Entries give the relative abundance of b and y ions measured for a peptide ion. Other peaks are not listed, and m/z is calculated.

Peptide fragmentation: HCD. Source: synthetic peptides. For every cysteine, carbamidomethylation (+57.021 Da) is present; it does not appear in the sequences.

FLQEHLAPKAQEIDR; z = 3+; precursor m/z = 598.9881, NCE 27
175.119	22	y(1)
261.160	23	b(2)
290.146	3	y(2)
366.188	7	y(6)(2+)
389.218	10	b(3)
403.230	9	y(3)
430.235	3	y(7)(2+)
478.762	46	y(8)(2+)
514.280	35	y(9)(2+)
532.273	16	y(4)
532.798	3	b(9)(2+)
568.317	11	b(10)(2+)
570.822	23	y(10)(2+)
639.352	44	y(11)(2+)
655.320	9	b(5)
660.331	20	y(5)
703.873	56	y(12)(2+)
731.368	32	y(6)
767.902	100	y(13)(2+)
768.404	90	b(6)
810.923	18	b(14)(2+)
824.444	22	y(14)(2+)
839.441	31	b(7)
956.516	24	y(8)
1027.553	10	y(9)
1064.589	2	b(9)
1140.637	4	y(10)

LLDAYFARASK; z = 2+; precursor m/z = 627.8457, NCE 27
147.113	9	y(1)
227.175	33	b(2)
234.145	5	y(2)
305.182	5	y(3)
342.202	36	b(3)
413.239	14	b(4)
421.730	3	y(7)(2+)
457.248	21	y(8)(2+)
461.283	6	y(4)
514.762	44	y(9)(2+)
532.320	20	y(5)
554.793	1	b(10)(2+)
571.304	39	y(10)(2+)
576.303	9	b(5)
679.389	50	y(6)
723.371	2	b(6)
842.452	47	y(7)
913.489	32	y(8)
950.509	4	b(8)
1021.547	5	b(9)
1028.516	100	y(9)
1108.579	8	b(10)

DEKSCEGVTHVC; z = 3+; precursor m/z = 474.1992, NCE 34
179.048	71	y(1)
245.077	30	b(2)
258.615	1	y(4)(2+)
278.117	53	y(2)
308.150	3	y(5)(2+)
310.621	3	b(5)(2+)
373.172	9	b(3)
375.142	4	b(6)(2+)
403.653	2	b(7)(2+)
415.176	49	y(3)
460.204	15	b(4)
481.197	2	y(8)(2+)
516.224	100	y(4)
588.760	13	y(10)(2+)
615.292	20	y(5)
620.234	19	b(5)
672.313	48	y(6)
749.277	3	b(6)
801.356	6	y(7)
806.299	10	b(7)
961.387	2	y(8)
1048.419	4	y(9)

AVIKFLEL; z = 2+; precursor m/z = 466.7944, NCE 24
132.102	45	y(1)
171.113	44	b(2)
261.145	5	y(2)
284.197	4	b(3)
336.726	1	b(6)(2+)
374.229	1	y(3)
381.742	7	y(6)(2+)
401.247	4	b(7)(2+)
412.292	1	b(4)
431.276	3	y(7)(2+)
521.297	4	y(4)
559.360	6	b(5)
649.392	21	y(5)
672.444	23	b(6)
762.476	100	y(6)
801.487	56	b(7)
861.544	2	y(7)

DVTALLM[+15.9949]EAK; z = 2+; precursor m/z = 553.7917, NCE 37
147.113	22	y(1)
215.103	100	b(2)
218.150	45	y(2)
316.150	33	b(3)
347.193	27	y(3)
360.702	6	y(6)(2+)
387.187	10	b(4)
494.228	67	y(4)
500.271	5	b(5)
607.312	82	y(5)
720.396	91	y(6)
791.433	45	y(7)
892.481	57	y(8)

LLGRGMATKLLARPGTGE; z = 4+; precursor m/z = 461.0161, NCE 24
148.060	11	y(1)
205.082	5	y(2)
227.175	15	b(2)
347.879	1	b(10)(3+)
457.259	4	y(9)(2+)
460.204	6	y(5)
464.773	13	b(9)(2+)
512.645	2	b(15)(3+)
521.306	8	y(10)(2+)
521.315	8	b(10)(2+)
538.963	100	y(16)(3+)
546.328	11	b(16)(3+)
565.335	35	b(17)(3+)
571.830	1	y(11)(2+)
576.658	93	y(17)(3+)
577.858	1	b(11)(2+)
607.349	2	y(12)(2+)
616.305	3	y(6)
628.360	1	b(6)
687.342	15	y(7)
699.397	1	b(7)
800.426	17	y(8)
913.510	7	y(9)
928.540	2	b(9)

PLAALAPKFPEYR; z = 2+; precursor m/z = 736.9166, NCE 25
175.119	2	y(1)
211.144	7	b(2)
282.181	16	b(3)
338.182	29	y(2)
353.218	26	b(4)
466.302	22	b(5)
537.340	45	b(6)
564.278	10	y(4)
631.848	22	y(11)(2+)
688.390	7	y(12)(2+)
711.346	2	y(5)
909.556	4	b(9)
936.494	100	y(7)
1007.531	38	y(8)
1120.615	14	y(9)
1135.651	21	b(11)
1191.652	7	y(10)
1262.689	7	y(11)
1298.714	2	b(12)